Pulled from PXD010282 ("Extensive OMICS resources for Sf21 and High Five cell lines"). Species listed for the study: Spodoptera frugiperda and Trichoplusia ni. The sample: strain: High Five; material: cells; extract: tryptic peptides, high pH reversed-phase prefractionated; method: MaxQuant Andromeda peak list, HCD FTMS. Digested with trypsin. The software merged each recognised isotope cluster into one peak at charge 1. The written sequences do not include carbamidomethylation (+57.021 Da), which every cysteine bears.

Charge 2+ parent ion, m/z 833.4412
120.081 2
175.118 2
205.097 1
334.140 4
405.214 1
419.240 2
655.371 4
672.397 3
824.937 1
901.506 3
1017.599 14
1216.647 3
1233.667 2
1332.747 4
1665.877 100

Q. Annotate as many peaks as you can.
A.
120.08 → Imm-F
175.12 → y1+
205.10 → b2+
334.14 → b3+
419.24 → y3+
655.37 → y5-NH3+
672.40 → y5+
824.94 → parent-NH3++
901.51 → y7-NH3+
1017.60 → y8+
1216.65 → y10-NH3+
1233.67 → y10+
1332.75 → y11+
1665.88 → parent+

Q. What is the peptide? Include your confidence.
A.
1. FGEVTDVFVPRPFR - 0.99

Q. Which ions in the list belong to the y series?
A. y1, y3, y5, y8, y10 and y11.

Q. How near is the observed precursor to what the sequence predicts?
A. Taking 833.4410 as the calculated m/z, the error equals +0.2 ppm.

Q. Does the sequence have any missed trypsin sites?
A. It has none.

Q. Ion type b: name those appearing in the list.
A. b2 and b3.